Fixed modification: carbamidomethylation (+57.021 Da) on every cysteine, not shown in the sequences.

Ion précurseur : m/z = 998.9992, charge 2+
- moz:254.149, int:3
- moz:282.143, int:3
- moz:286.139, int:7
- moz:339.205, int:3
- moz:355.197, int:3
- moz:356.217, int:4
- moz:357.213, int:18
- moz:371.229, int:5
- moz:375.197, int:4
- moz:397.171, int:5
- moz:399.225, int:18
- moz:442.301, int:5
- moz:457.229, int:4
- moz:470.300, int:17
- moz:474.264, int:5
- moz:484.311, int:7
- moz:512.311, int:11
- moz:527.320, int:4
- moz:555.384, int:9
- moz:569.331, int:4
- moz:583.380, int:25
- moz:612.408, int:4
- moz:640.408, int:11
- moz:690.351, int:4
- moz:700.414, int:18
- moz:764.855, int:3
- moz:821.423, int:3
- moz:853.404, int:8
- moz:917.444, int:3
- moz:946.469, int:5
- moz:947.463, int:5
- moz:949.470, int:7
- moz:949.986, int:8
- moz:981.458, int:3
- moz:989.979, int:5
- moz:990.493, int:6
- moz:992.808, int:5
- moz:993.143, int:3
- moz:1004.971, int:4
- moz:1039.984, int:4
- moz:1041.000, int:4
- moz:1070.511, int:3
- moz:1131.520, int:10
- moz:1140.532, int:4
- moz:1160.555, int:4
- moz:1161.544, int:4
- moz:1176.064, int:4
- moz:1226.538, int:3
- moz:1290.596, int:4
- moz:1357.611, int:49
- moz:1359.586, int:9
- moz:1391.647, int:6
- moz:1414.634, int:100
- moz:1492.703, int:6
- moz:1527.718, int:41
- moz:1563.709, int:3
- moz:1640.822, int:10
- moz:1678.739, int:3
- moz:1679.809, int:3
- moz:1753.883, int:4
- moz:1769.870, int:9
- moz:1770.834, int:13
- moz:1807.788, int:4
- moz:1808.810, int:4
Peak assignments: 375.197 [y3], 474.264 [y4], 690.351 [y6], 853.404 [y7], 1131.520 [y9], 1357.611 [y11], 1414.634 [y12], 1527.718 [y13], 1640.822 [y14], 1769.870 [y15], 949.470 [y16 2+], 357.213 [b3], 470.300 [b4], 583.380 [b5], 640.408 [b6], 339.205 [b3-H2O], 442.301 [a4], 555.384 [a5], 612.408 [a6], 990.493 [precursor-NH3 2+], 356.217 [int EIL], 371.229 [int KEI], 484.311 [int KEIL]
Proposed peptide: VKEILGPEMFYSEVAER
Match confidence: 90%
PTMs: none
Monoisotopic mass: 1995.9976 Da
Precursor error: -6.9 ppm
Explained intensity: 63%
Backbone bonds with an ion: 11 of 16
Measured neutral mass: 1995.984 Da

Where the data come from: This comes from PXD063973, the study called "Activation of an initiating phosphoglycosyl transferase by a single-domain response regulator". Derived from Myxococcus xanthus DK 1622. Sample conditions: strain: DK1622 background; material: cells. Proteolysis was carried out with trypsin. For these measurements the instrument was Orbitrap Exploris 480 and fragmentation was done by HCD.